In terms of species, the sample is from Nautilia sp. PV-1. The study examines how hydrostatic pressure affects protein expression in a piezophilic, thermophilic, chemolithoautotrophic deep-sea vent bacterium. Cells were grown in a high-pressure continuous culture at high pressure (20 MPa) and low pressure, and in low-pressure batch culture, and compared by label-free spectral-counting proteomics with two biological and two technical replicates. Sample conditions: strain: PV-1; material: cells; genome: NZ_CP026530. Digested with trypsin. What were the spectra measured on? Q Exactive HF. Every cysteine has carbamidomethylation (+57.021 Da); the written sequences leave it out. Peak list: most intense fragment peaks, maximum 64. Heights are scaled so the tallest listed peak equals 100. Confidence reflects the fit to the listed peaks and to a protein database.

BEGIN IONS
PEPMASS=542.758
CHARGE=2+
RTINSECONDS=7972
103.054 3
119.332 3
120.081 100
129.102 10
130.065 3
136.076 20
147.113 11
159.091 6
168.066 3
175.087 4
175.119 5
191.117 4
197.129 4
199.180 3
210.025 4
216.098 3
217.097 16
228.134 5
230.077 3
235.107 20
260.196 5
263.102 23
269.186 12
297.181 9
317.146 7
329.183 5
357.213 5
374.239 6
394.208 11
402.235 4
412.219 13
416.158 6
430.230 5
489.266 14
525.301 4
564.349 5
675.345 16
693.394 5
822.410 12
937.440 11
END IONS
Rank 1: FDFWDNLK
Certainty: 0.99
PTMs: none | Elemental formula: C53H69N11O14 | Calculated monoisotopic mass: 1083.5025 Da | Backbone bonds with an ion: 7 of 7 | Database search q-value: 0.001 | From protein: Type II and III secretion system protein (NAMH_1374, B9L5X9) | Measured neutral mass: 1083.501 Da | Order not fixed by the main ion series: none
Fragment assignments: 120.081 = imm(F); 129.102 = y1-H2O; 147.113 = y1; 159.091 = imm(W); 228.134 = internal NL; 230.077 = internal DN; 235.107 = a2; 260.196 = y2; 263.102 = b2; 357.213 = y3-NH3; 374.239 = y3; 416.158 = internal WDN; 489.266 = y4; 675.345 = y5; 822.410 = y6; 937.440 = y7